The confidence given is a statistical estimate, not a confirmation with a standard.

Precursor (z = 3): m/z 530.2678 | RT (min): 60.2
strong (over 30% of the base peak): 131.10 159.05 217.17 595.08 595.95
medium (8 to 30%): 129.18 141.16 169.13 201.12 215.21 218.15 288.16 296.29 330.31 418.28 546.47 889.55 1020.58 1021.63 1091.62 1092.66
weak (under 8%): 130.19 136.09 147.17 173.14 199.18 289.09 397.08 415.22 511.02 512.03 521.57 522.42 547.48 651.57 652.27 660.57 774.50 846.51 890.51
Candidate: SAELPAMDDLKAEAK - 99%
Mods: none; Intensity explained: 55%; Cleavages seen: 10 of 14; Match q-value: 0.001; Neutral mass: 1587.782 Da
Peak assignments: 595.08 y11++, 131.10 a2, 159.05 b2, 288.16 b3, 546.47 y5 or y10++, 1020.58 y9, 330.31 y6++ or y3-NH3, 141.16 b2-H2O, 201.12 y2-NH3 or b4++, 129.18 y1-H2O, 889.55 y8, 1091.62 y10, 418.28 y4, 397.08 y11+++, 651.57 y12++, 774.50 y7, 511.02 y9++, 522.42 b10++, 147.17 y1, 890.51 y8 isotope

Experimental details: Protease used: trypsin. The instrument was Orbitrap Fusion, and the fragmentation method was HCD. Fragment tolerance: 0.5 m/z.